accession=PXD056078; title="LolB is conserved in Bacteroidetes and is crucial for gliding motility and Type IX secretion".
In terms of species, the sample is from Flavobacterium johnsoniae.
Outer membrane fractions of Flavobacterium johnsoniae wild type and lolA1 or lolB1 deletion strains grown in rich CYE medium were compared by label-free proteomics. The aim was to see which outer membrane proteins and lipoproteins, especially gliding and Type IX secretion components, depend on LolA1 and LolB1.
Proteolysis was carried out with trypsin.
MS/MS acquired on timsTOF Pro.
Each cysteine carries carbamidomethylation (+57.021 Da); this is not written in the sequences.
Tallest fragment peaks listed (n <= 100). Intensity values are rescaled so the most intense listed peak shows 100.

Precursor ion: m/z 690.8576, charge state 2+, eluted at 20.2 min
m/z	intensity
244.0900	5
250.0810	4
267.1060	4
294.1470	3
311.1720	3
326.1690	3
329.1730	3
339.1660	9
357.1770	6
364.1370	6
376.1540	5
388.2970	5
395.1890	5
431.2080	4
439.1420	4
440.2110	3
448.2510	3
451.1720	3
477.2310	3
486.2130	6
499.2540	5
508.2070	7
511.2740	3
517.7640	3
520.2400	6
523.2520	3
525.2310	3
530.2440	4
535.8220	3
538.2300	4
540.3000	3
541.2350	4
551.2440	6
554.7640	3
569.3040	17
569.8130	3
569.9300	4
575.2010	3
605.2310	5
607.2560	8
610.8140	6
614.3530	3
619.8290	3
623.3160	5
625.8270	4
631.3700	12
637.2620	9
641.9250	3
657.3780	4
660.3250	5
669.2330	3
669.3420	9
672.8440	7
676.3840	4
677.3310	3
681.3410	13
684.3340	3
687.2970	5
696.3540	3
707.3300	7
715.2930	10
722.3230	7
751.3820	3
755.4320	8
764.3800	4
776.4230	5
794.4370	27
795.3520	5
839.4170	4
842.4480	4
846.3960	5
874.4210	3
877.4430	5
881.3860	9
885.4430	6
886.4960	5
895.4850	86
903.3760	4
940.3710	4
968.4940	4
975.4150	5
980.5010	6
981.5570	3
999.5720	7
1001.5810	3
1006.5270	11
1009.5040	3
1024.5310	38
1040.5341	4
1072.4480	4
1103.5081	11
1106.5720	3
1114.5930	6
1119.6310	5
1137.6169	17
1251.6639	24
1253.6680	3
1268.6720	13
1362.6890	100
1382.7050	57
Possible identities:
  ENLETYNELKK, 99%
Mods: none
Elemental formula: C60H97N15O22
Theoretical neutral mass: 1379.6933 Da
Share of listed intensity explained: 35%
Cleavages seen: 7 of 10
Observed mass: 1379.701 Da
Peak identities:
244.0900	b2
339.1660	b3-18
357.1770	b3
388.2970	y3
448.2510	y7^2
486.2130	b4
520.2400	int YNEL
569.3040	y9^2
614.3530	y5-17
631.3700	y5
776.4230	y6-18
794.4370	y6
895.4850	y7
975.4150	b8-18
1006.5270	y8-18
1024.5310	y8
1137.6169	y9
1251.6639	y10